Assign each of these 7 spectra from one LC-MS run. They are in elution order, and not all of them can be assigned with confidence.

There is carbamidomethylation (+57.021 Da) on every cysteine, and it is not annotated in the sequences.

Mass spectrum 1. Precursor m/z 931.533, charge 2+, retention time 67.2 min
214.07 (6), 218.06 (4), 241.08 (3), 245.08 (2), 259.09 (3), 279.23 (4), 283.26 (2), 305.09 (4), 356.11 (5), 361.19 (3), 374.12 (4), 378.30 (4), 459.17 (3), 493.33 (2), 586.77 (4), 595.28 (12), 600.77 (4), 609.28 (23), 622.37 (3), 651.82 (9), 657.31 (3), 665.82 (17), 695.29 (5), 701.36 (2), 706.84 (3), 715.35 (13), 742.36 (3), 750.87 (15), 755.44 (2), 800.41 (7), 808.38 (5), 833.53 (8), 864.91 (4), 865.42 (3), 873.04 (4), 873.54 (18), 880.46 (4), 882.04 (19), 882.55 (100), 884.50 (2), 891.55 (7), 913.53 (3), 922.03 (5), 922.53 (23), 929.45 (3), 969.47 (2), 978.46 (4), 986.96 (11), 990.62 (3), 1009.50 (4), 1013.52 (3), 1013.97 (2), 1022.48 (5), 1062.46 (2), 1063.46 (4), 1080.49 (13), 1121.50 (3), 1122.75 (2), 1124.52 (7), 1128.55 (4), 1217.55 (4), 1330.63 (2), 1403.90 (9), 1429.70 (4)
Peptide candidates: none found
Neutral mass: 1861.051 Da

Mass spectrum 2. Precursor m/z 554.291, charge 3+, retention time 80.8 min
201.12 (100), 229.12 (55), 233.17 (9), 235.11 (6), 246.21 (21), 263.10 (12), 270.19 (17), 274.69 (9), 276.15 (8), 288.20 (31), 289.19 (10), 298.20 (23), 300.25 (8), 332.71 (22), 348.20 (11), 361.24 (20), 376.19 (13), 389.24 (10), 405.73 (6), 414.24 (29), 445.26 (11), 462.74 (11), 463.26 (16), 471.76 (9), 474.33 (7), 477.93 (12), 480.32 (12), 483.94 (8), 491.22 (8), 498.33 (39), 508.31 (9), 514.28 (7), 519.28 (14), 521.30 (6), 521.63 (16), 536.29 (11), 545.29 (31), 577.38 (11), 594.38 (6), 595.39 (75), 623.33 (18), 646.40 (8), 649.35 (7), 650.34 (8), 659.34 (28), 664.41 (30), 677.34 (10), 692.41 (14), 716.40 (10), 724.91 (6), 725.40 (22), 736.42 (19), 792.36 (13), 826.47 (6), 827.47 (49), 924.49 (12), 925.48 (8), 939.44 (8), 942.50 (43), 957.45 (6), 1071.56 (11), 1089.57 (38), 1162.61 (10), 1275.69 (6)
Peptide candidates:
* LK(+4.03)DLFDYS(+79.97)PPLHK(+4.03) - 99%
Theoretical neutral mass: 1659.8513 Da; Explained intensity: 73%; From protein: Bcl-2-associated transcription factor 1 (BCLAF1, Q9NYF8); Neutral mass: 1659.851 Da
Peak identities:
201.12,int(DL-28)
595.39,y5
229.12,int(DL)
827.47,y7-98
942.50,y8-98
498.33,y4
1089.57,y9-98
545.29,y9-98^2+
288.20,y2
664.41,y6-98
414.24,y7-98^2+
659.34,y11-98^2+
298.20,y5^2+
332.71,y6-98^2+
725.40,y12-98^2+
246.21,b2
361.24,b3
736.42,b6
270.19,y2-18
521.63,precursor-98^3+
376.19,int(DLF)
480.32,y4-18
263.10,int(FD)
445.26,int(PPLH)
348.20,int(PLH)
1162.61,b10-98
471.76,y8-98^2+
508.31,int(K(+4.03)DLF)
491.22,int(DLFD)
474.33,b4
1275.69,b11-98
235.11,int(FD-28)

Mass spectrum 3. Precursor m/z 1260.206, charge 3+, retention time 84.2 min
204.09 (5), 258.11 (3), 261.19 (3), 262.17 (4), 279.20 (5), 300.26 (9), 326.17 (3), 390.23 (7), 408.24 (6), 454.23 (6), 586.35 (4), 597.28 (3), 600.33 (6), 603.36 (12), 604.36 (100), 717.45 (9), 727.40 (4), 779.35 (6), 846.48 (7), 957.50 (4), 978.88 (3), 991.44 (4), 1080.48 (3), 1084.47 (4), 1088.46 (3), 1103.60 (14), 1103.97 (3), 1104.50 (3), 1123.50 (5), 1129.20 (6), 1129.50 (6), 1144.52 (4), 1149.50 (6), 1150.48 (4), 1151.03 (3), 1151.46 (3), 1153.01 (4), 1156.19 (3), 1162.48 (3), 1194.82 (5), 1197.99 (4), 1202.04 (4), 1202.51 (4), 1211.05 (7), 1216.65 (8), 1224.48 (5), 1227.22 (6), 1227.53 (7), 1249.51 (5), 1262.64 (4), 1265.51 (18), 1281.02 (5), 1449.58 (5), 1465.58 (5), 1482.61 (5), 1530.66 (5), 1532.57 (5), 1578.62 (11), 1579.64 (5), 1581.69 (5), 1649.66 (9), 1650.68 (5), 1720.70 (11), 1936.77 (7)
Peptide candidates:
* NGFPHPEPDCNPSEAASEES(+79.97)NSEIEQEIPVEQK(+4.03) - 45%
* NGFPHPEPDCNPSEAASEESNS(+79.97)EIEQEIPVEQK(+4.03) - 45%
* NGFPHPEPDCNPSEAAS(+79.97)EESNSEIEQEIPVEQK(+4.03) - 10%
The doubt is over which residue is modified.
From protein: Nucleolar RNA helicase 2 (DDX21, Q9NR30); Neutral mass: 3777.596 Da
Peak identities under the best match:
604.36,y5
1265.51,b11
1103.60,y9
1720.70,b16
1578.62,b14
1649.66,b15
717.45,y6
1216.65,y10
846.48,y7
1227.53,precursor-98^3+
1936.77,b18
390.23,y3-18
779.35,b7
600.33,y10-17^2+
454.23,int(PVEQ)
408.24,y3
279.20,y2
1482.61,b27-98^2+
1579.64,b28-17^2+
1449.58,b13
991.44,b9
586.35,y5-18
957.50,y8-17
262.17,y2-17
1151.46,b10
261.19,y2-18
326.17,int(PVE)
258.11,int(EQ)

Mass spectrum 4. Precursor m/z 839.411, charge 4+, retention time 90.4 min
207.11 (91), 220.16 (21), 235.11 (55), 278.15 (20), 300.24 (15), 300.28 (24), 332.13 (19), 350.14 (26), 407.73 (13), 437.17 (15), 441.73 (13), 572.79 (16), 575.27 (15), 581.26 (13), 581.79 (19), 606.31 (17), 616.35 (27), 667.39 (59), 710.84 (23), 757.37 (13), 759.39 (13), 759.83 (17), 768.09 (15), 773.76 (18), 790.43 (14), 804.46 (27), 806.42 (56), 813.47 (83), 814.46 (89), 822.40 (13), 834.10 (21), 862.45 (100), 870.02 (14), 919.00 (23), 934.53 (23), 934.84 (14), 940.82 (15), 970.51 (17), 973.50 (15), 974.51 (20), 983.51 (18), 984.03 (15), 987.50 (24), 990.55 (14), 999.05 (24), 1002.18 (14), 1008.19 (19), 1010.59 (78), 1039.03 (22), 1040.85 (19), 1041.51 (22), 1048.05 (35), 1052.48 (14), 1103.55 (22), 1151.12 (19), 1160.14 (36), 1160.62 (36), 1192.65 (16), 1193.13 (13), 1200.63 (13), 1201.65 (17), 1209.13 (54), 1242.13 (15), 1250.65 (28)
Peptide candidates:
* FSDSTSK(+4.03)T(+79.97)PPQEELPTR(+6.02)VSS(+79.97)PVFGATSSIK(+4.03) - 55%
* FSDSTSK(+4.03)T(+79.97)PPQEELPTR(+6.02)VS(+79.97)SPVFGATSSIK(+4.03) - 10%
* FSDSTS(+79.97)K(+4.03)TPPQEELPTR(+6.02)VSS(+79.97)PVFGATSSIK(+4.03) - 10%
The doubt is over which residue is modified.
Neutral mass: 3353.615 Da
Peak identities under the best match:
862.45,y16^2+
207.11,a2
814.46,y8
813.47,y16-98^2+
1010.59,y10
667.39,y7
806.42,y22^3+
235.11,b2
1209.13,y22^2+
1160.14,y22-98^2+
1048.05,y19^2+
1250.65,y23-98^2+
350.14,b3
999.05,y19-98^2+
710.84,b13-98^2+
919.00,y17^2+
934.53,y18-98^2+
1103.55,y20-17^2+
1039.03,y19-18^2+
220.16,int(SK(+4.03))
974.51,y18-18^2+
1040.85,y28^3+
581.79,b11-98^2+
332.13,b3-18
983.51,y18^2+
759.83,b13^2+
973.50,y26^3+
437.17,b4
870.02,y17-98^2+
407.73,y8^2+
757.37,b7
1200.63,y22-17^2+
581.26,int(PPQEE)

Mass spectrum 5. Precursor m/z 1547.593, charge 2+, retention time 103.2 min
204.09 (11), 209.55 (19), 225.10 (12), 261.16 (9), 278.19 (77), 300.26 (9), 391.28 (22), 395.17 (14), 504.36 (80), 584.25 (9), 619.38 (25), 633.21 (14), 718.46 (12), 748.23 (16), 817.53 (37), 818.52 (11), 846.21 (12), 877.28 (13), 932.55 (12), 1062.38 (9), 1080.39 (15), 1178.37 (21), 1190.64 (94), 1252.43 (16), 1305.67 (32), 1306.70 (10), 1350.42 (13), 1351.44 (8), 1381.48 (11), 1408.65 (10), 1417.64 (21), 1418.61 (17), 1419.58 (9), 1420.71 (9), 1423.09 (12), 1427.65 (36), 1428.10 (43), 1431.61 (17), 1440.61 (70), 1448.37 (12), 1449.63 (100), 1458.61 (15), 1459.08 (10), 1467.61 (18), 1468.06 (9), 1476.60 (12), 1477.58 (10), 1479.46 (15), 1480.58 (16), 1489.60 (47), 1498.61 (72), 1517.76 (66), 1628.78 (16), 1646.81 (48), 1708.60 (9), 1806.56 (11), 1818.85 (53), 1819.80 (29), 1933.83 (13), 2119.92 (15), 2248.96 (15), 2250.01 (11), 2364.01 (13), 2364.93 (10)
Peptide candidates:
* HSTS(+79.97)GT(+79.97)DEGEDGDEPDDGSNDVVDLLPR(+6.02) - 45%
* HST(+79.97)S(+79.97)GTDEGEDGDEPDDGSNDVVDLLPR(+6.02) - 20%
* HST(+79.97)SGT(+79.97)DEGEDGDEPDDGSNDVVDLLPR(+6.02) - 20%
The doubt is over which residue is modified.
From protein: Cytoskeleton-associated protein 5 (CKAP5, Q14008); Neutral mass: 3093.171 Da
Peak identities under the best match:
1190.64,y11
504.36,y4
278.19,y2
1498.61,precursor-98^2+
1517.76,y14
1818.85,y17
1646.81,y15
817.53,y7
1305.67,y12
619.38,y5
391.28,y3
1178.37,b11-98
748.23,b7-98
1628.78,y15-18
2248.96,y21
1479.46,b14-98
2119.92,y20
633.21,b6-98
395.17,b4-98
1350.42,b13-98
2364.01,y22
877.28,b8-98
1933.83,y18
225.10,b2
846.21,b7
932.55,y8
718.46,y6
1448.37,b13
1806.56,b17-98
1420.71,y13
261.16,y2-17

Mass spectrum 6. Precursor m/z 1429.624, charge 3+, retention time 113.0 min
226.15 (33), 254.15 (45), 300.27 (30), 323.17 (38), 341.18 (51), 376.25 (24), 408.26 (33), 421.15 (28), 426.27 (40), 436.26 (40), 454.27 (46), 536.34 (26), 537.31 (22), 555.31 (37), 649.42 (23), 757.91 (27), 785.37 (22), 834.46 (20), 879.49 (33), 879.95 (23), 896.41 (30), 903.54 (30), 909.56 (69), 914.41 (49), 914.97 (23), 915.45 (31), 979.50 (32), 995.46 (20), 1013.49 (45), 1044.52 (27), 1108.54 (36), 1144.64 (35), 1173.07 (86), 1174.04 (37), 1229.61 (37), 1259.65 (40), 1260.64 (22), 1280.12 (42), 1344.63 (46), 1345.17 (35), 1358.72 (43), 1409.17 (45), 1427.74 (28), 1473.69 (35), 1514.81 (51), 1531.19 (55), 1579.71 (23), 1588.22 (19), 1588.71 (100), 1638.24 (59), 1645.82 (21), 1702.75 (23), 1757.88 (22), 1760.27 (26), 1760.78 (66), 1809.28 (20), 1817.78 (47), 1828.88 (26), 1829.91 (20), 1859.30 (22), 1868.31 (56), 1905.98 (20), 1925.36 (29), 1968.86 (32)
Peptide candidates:
* AS(+79.97)ISLTDDEVDDEEETIEEEEANEGVVDHQTELSNLAK(+4.03) - 95%
* ASIS(+79.97)LTDDEVDDEEETIEEEEANEGVVDHQTELSNLAK(+4.03) - 5%
The doubt is over which residue is modified.
Theoretical neutral mass: 4285.8584 Da; Explained intensity: 65%; From protein: E1A-binding protein p400 (EP400, Q96L91); Neutral mass: 4285.850 Da
Peak identities under the best match:
1588.71,y28^2+
1173.07,y21^2+
1760.78,y31^2+ M+1
1638.24,y29^2+
1868.31,y33^2+
1531.19,y27^2+
341.18,b4-98
1514.81,y14
914.41,b9-98
1817.78,y32^2+
454.27,b5-98
1344.63,y24^2+
254.15,b3-98
1013.49,b10-98
1409.17,y25^2+
1358.72,y12
1280.12,y23^2+
1259.65,y11
1229.61,y22^2+
555.31,b6-98
1108.54,y20^2+
1473.69,y26^2+
1144.64,y10
879.49,y8
979.50,y18^2+
421.15,b4-18
757.91,y14^2+
536.34,y5
1760.27,y31^2+
1579.71,y28-18^2+
914.97,y17^2+
1702.75,y30^2+
649.42,y6
785.37,b8-98
1859.30,y33-18^2+
1757.88,y16
1809.28,y32-17^2+

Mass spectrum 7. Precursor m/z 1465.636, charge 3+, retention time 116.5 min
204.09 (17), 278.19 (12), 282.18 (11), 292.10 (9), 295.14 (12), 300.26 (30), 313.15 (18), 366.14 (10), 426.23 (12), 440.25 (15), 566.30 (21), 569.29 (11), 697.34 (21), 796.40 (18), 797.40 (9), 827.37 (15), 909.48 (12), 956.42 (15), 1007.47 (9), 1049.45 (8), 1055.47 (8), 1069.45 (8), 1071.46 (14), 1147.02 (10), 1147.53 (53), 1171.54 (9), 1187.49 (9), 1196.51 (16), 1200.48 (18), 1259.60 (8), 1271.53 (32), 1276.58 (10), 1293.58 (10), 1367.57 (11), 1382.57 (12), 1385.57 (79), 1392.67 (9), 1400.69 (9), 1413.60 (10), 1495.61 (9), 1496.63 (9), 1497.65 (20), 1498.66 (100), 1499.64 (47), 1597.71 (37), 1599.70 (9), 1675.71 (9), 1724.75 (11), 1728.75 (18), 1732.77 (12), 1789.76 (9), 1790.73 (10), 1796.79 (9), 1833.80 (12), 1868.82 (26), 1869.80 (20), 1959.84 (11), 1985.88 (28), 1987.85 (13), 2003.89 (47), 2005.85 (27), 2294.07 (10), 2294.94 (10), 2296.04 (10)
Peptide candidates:
* VASTMTDGANTMIEHDDTLPS(+79.97)QLGTMVINAEDEEEEGTMK(+4.03) - 75%
* VASTMTDGANTMIEHDDTLPSQLGT(+79.97)MVINAEDEEEEGTMK(+4.03) - 10%
The doubt is over which residue is modified.
From protein: Serine/threonine-protein kinase 4 (STK4, Q13043); Neutral mass: 4393.886 Da
Peak identities under the best match:
1498.66,y13
1385.57,y12
1147.53,y21-98^2+
2003.89,b19
1597.71,y14
1271.53,y11
1985.88,b19-18
1868.82,y17-18
1869.80,y17-17
1200.48,y10
1728.75,y15
1196.51,y21^2+
956.42,y8
440.25,y4
827.37,y7
1071.46,y9
1367.57,y12-18
282.18,y2
569.29,y5
1276.58,b13-17
2294.07,y21-98
2294.94,y20
1293.58,b13
1789.76,b17
1599.70,y28-17^2+
1187.49,y21-18^2+
1049.45,b11
1055.47,y19-18^2+

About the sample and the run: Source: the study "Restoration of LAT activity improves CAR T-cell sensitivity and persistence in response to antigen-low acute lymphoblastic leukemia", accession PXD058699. Source organism: Homo sapiens. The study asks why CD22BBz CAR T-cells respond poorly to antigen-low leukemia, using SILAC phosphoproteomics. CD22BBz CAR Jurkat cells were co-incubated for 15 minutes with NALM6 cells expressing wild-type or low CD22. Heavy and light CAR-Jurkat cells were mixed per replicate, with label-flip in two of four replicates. Experimental condition: strain: Jurkat (CD22BBz CAR clone) co-incubated with NALM6; material: cells; time: 15 min co-incubation; extract: phosphopeptides (TiO2 and Fe-NTA enrichment); fraction: high pH fraction 5. Proteins were subjected to digestion with trypsin. Note that the data were acquired on Q Exactive HF-X with HCD fragmentation.